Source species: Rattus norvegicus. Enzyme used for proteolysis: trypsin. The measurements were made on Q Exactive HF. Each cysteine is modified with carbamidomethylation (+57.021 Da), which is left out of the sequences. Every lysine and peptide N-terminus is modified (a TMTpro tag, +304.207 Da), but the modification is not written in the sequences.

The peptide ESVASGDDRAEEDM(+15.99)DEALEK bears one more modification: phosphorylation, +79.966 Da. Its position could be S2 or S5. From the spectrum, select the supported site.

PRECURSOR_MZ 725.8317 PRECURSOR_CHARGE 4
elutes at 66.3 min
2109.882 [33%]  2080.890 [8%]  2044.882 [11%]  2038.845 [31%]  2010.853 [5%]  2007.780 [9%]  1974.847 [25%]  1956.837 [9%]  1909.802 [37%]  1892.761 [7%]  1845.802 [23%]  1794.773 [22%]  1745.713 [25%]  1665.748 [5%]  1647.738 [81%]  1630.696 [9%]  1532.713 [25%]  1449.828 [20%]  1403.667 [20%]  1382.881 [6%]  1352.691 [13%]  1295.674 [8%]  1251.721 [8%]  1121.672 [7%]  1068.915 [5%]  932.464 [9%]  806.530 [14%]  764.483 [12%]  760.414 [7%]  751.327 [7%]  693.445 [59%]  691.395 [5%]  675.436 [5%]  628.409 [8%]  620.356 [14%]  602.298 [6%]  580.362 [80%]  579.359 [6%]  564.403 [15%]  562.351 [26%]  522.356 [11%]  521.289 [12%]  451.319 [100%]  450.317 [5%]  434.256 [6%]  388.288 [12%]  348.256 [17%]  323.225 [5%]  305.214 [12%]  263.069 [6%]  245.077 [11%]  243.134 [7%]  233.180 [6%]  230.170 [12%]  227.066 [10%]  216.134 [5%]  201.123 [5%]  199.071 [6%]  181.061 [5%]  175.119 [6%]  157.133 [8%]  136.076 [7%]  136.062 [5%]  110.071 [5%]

Result: site S5, ESVAS(+79.97)GDDRAEEDM(+15.99)DEALEK. Ion(s) b2 at 521.289, b3 at 620.356 and b4 at 691.395: match for S5, no match for S2.

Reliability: very strong
Peak identities:
227.07 → ED-H2O internal
243.13 → LE internal
245.08 → ED internal
263.07 → DM(+15.99) internal
305.21 → intact tag
434.26 → b1
451.32 → y1
521.29 → b2
562.35 → y2-H2O
580.36 → y2
602.30 → b9-H3PO4(2+)
620.36 → b3
675.44 → y3-H2O
691.40 → b4
693.45 → y3
751.33 → b11(2+)
760.41 → b5-H3PO4
764.48 → y4
932.46 → b7-H3PO4
1068.92 → b16(2+)
1403.67 → b11-H3PO4
1532.71 → b12-H3PO4
1630.70 → b12
1647.74 → b13-H3PO4
1745.71 → b13
1794.77 → b14-H3PO4
1892.76 → b14
1909.80 → b15-H3PO4
2007.78 → b15
2038.85 → b16-H3PO4
2109.88 → b17-H3PO4